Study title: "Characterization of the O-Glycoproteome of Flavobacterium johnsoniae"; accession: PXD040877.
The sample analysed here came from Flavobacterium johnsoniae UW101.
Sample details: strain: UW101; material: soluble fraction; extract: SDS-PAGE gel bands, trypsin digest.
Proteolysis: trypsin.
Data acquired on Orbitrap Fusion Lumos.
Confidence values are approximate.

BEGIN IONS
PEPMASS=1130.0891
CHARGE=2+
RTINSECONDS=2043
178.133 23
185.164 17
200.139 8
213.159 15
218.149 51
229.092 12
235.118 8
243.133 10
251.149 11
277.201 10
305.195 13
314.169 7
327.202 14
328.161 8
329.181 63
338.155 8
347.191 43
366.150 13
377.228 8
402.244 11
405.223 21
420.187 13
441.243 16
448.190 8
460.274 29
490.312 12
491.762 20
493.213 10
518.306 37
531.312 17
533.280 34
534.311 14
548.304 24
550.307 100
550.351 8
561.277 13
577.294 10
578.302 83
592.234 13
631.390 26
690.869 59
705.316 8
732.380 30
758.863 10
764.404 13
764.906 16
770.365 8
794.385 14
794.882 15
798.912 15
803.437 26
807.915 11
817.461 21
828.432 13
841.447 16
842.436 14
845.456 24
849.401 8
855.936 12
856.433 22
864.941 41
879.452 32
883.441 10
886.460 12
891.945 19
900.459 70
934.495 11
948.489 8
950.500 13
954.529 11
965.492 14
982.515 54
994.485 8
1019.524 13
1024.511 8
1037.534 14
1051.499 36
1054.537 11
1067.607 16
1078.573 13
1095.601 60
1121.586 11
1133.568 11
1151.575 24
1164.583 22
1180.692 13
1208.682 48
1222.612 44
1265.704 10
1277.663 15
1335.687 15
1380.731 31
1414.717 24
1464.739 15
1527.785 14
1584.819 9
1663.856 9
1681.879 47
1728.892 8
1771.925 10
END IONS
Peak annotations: 218.149 = y2+, 347.191 = y3+, 460.274 = y4+, 531.312 = y5+, 879.452 = y8+, 994.485 = y9+, 1051.499 = y10+, 1164.583 = y11+, 1277.663 = y12+, 1414.717 = y13+, 1584.819 = y15+, 1681.879 = y16+, 841.447 = y16++, 213.159 = b2+, 327.202 = b3+, 441.243 = b4+, 578.302 = b5+, 732.380 = b7+, 845.456 = b8+, 982.515 = b9+, 1095.601 = b10+, 548.304 = b10++, 1208.682 = b11+, 1265.704 = b12+, 1380.731 = b13+, 690.869 = b13++, 1527.785 = b14+, 764.404 = b14++, 807.915 = b15++, 864.941 = b16++, 900.459 = b17++, 200.139 = y2-H2O+, 329.181 = y3-H2O+, 561.277 = b5-NH3+, 828.432 = b8-NH3+, 965.492 = b9-NH3+, 1078.573 = b10-NH3+, 798.912 = b15-H2O++, 855.936 = b16-H2O++, 856.433 = b16-NH3++, 891.945 = b17-NH3++, 948.489 = b18-NH3++, 185.164 = a2+, 550.307 = a5+, 817.461 = a8+, 1067.607 = a10+, 1180.692 = a11+, 1121.586 = prec-NH3++, 229.092 = int NN, 235.118 = int HP, 243.133 = int IE, 251.149 = int LH, 314.169 = int AIE, 328.161 = int VNN, 366.150 = int NNH, 405.223 = int HPGL, 420.187 = int FSNA, 518.306 = int PGLHL, 631.390 = int PGLHLI, 764.906 = b14++ isotope
Plausible peptides:
  LVNNHPGLHLIGDFSNAIEAK (prob. 99%)
Elemental formula: C101H159N29O30 | Precursor mass error: -7.6 ppm | Backbone bonds with an ion: 18 of 20 | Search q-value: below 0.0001 | Protein: Two component transcriptional regulator, LytTR family (Fjoh_3483, A5FE78)